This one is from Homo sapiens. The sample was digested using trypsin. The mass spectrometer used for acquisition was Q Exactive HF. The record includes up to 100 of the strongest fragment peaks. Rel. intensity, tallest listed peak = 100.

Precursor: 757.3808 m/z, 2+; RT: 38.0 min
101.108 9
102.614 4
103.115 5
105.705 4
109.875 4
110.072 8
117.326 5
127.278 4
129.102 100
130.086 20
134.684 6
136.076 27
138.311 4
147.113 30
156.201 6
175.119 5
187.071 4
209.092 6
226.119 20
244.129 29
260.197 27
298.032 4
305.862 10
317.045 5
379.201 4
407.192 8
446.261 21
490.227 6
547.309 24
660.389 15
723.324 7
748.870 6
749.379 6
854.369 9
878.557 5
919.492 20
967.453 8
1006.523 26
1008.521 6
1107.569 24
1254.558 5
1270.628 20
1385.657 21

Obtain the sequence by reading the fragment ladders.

At charge 2+, a precursor m/z of 757.3808 gives a neutral mass of 1512.747 Da.

y ions, from the C-terminus, starting at water plus a proton (19.018):
y1 147.113: +128.095 = K
y2 260.197: +113.084 = L/I
y(n) 446.261: +186.064 = a gap that may be W, or A + D, or E + G (this step gives no order)
y(n) 547.309: +101.048 = T
y(n) 660.389: +113.080 = L/I
y(n) 919.492: +259.103 = a gap that may be C + R, or M + Q (this step gives no order)
y(n) 1006.523: +87.031 = S
y(n) 1107.569: +101.046 = T
y(n) 1270.628: +163.059 = Y
y(n) 1385.657: +115.029 = D
Subtracting the last y ion from MH+: 128.10 = K

b ions: N-terminus first, starting mass one proton (1.007):
b2 244.129: +243.122 = a gap that may be D + K, or R + S (this step gives no order)
b3 407.192: +163.063 = Y
b(n) 723.324: +316.132 = an unresolved gap
b(n) 854.369: +131.045 = M
b(n) 967.453: +113.084 = L/I
b(n) 1254.558: +287.105 = an unresolved gap
From the final b ion to the full peptide (MH+, water subtracted): 241.19 = a gap that may be K + L/I (this step gives no order)

From b 723.324, y 919.492 and the neutral mass: 128.05 = a gap that may be Q, or A + G (this step gives no order)

What the steps support is KDYTS[gap 128.05]MLT[gap 186.064]LK; they leave the rest open. Mass does not tell L from I, so L stands for either.

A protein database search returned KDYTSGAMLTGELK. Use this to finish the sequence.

GA weighs 128.059, for the gap of 128.05.
GE weighs 186.064, for the gap of 186.064.
Calculated mass 1512.749 Da; observed 1512.747 Da.

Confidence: high, 99%
Fragment ions:
- 147.113: y1
- 260.197: y2
- 446.261: y4
- 547.309: y5
- 660.389: y6
- 919.492: y9
- 1006.523: y10
- 1107.569: y11
- 1270.628: y12
- 1385.657: y13
- 244.129: b2
- 407.192: b3
- 723.324: b7
- 854.369: b8
- 967.453: b9
- 1254.558: b12
- 129.102: y1-H2O
- 130.086: y1-NH3
- 226.119: b2-H2O
- 490.227: b4-H2O
- 101.108: a1
- 379.201: a3
- 748.870: prec-NH3^2+
- 187.071: internal GE
- 136.076: Y immonium